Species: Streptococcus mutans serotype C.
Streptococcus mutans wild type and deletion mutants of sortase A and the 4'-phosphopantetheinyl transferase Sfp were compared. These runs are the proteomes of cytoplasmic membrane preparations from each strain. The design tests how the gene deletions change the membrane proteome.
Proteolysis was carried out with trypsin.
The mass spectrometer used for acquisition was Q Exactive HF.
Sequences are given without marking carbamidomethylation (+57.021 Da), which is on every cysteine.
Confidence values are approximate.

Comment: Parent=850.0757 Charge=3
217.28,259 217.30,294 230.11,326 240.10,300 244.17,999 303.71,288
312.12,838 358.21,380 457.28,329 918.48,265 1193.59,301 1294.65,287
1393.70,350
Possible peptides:
1. QEAASSQTNHTVTTSSSSTSVVNPK - 0.90
Molecular formula: C102H170N32O44
Share of listed intensity explained: 84%
Cleavages seen: 7 of 24
Observed mass: 2547.205 Da
Peak identities:
- a2, 230.11
- b2-H2O, 240.10
- y2, 244.17
- b3-NH3, 312.12
- y3, 358.21
- y4, 457.28
- y9, 918.48
- y12, 1193.59
- y13, 1294.65
- y14, 1393.70